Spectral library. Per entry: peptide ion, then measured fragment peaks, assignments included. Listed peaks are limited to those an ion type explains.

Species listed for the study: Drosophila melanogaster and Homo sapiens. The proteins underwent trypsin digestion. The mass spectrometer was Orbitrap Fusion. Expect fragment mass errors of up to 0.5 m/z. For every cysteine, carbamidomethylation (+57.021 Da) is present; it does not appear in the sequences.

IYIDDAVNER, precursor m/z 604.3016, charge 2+
1. '931.45': 999 "y8"
2. '249.47': 952 "a2"
3. '818.43': 715 "y7"
4. '277.37': 526 "b2"
5. '136.46': 440 "imm Y"
6. '932.28': 430 "y8 iso1"
7. '588.43': 296 "y5"
8. '703.45': 293 "y6"
9. '819.37': 240 "y7 iso1"
10. '1094.42': 221 "y9"
11. '1095.37': 103 "y9 iso1"
12. '517.41': 93 "y4"
13. '418.40': 85 "y3"
14. '704.41': 75 "y6 iso1"
15. '589.40': 67 "y5 iso1"
16. '914.42': 23 "y8-NH3"
17. '466.51': 21 "y8++"
18. '304.44': 20 "y2"
19. '518.43': 18 "y4 iso1"
20. '419.37': 12 "y3 iso1"
Match confidence: 0.99

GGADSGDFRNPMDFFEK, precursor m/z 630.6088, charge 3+
1. '795.43': 999 "y13++"
2. '852.85': 997 "y14++"
3. '120.11': 719 "imm F"
4. '665.63': 686 "y10++"
5. '129.09': 602 "y1-H2O"
6. '751.97': 491 "y12++"
7. '147.11': 489 "y1"
8. '570.22': 432 "y4"
9. '723.46': 279 "y11++"
10. '276.14': 247 "y2"
11. '888.43': 246 "y15++"
12. '115.05': 210 "b2"
13. '423.21': 210 "y3"
14. '258.11': 204 "y2-H2O"
15. '301.10': 191 "b4"
16. '913.28': 184 "y7"
17. '537.78': 151 "b11++"
18. '685.15': 149 "y5"
19. '571.21': 125 "y4 iso1"
Match confidence: 0.99

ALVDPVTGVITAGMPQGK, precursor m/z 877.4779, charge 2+
1. '429.19': 999 "y4"
2. '185.13': 701 "b2"
3. '902.34': 463 "y9"
4. '678.43': 448 "y14++"
5. '1058.44': 422 "y11"
6. '157.11': 417 "a2"
7. '1159.52': 386 "y12"
8. '789.29': 384 "y8"
9. '617.29': 305 "y6"
10. '399.18': 279 "b4"
11. '284.16': 220 "b3"
12. '688.26': 220 "y7"
13. '1160.47': 207 "y12 iso1"
14. '1059.39': 171 "y11 iso1"
15. '187.07': 164 "y2-NH3"
16. '1355.62': 161 "y14"
17. '371.15': 157 "a4"
18. '903.36': 151 "y9 iso1"
19. '496.19': 142 "b5"
20. '430.15': 134 "y4 iso1"
21. '595.23': 130 "b6"
22. '567.23': 129 "a6"
23. '1001.44': 119 "y10"
24. '411.14': 117 "y4-H2O"
25. '560.17': 112 "y5"
26. '753.36': 97 "b8"
27. '129.09': 95 "y1-H2O"
28. '204.12': 95 "y2"
29. '852.34': 94 "b9"
30. '790.23': 92 "y8 iso1"
31. '696.27': 89 "b7"
32. '689.16': 89 "y7 iso1"
33. '669.40': 83 "y14-H2O++"
34. '1356.60': 81 "y14 iso1"
35. '668.29': 71 "a7"
36. '381.20': 68 "b4-H2O"
37. '599.18': 65 "y6-H2O"
38. '618.27': 62 "y6 iso1"
39. '147.08': 58 "y1"
40. '965.36': 58 "b10"
41. '497.30': 58 "b5 iso1"
42. '1002.37': 55 "y10 iso1"
43. '1258.59': 52 "y13"
44. '1194.48': 52 "b13"
Match confidence: 0.99

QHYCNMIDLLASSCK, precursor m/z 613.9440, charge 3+
1. '552.19': 999 "y5"
2. '893.34': 597 "y8"
3. '481.14': 548 "y4"
4. '665.24': 527 "y6"
5. '834.17': 413 "b6"
6. '703.20': 388 "b5"
7. '767.37': 341 "b13++"
8. '1062.27': 313 "b8"
9. '307.20': 286 "y2"
10. '531.74': 255 "b8++"
11. '817.14': 245 "b6-NH3"
12. '394.16': 217 "y3"
13. '686.14': 196 "b5-NH3"
14. '894.32': 177 "y8 iso1"
15. '553.20': 170 "y5 iso1"
16. '778.32': 165 "y7"
17. '835.12': 164 "b6 iso1"
18. '666.29': 164 "y6 iso1"
19. '685.18': 153 "b5-H2O"
20. '816.20': 144 "b6-H2O"
21. '1063.28': 125 "b8 iso1"
22. '147.09': 111 "y1"
23. '482.16': 111 "y4 iso1"
24. '352.18': 109 "b5++"
25. '522.75': 107 "b8-H2O++"
26. '1006.40': 105 "y9"
27. '249.08': 97 "b2-NH3"
28. '136.07': 96 "imm Y"
29. '589.16': 94 "b4"
30. '429.08': 94 "b3"
31. '1175.37': 94 "b9"
32. '417.52': 94 "b6++"
33. '704.13': 88 "b5 iso1"
34. '818.17': 78 "b6-NH3 iso1"
35. '947.29': 77 "b7"
36. '687.10': 74 "b5-NH3 iso1"
37. '779.34': 63 "y7 iso1"
38. '474.18': 63 "b7++"
39. '248.13': 62 "b2-H2O"
40. '395.17': 61 "y3 iso1"
41. '266.12': 58 "b2"
42. '930.25': 52 "b7-NH3"
43. '569.29': 49 "y10++"
44. '1158.40': 48 "b9-NH3"
45. '1007.45': 46 "y9 iso1"
Match confidence: 0.99

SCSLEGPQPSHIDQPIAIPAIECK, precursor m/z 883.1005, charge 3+
1. '717.25': 999 "y6"
2. '895.31': 349 "y16++"
3. '718.27': 346 "y6 iso1"
4. '248.04': 264 "b2"
5. '901.38': 244 "y8"
6. '317.07': 217 "b3-H2O"
7. '1111.61': 197 "y10"
8. '1100.70': 185 "y20++"
9. '830.32': 183 "y7"
10. '307.13': 181 "y2"
11. '1007.59': 177 "y18++"
12. '335.08': 169 "b3"
13. '147.10': 149 "y1"
14. '436.17': 144 "y3"
15. '1157.28': 125 "y21++"
16. '902.35': 121 "y8 iso1"
17. '430.12': 119 "b4-H2O or b8++"
18. '1112.55': 107 "y10 iso1"
19. '1180.46': 92 "b11"
20. '831.28': 91 "y7 iso1"
Match confidence: 0.99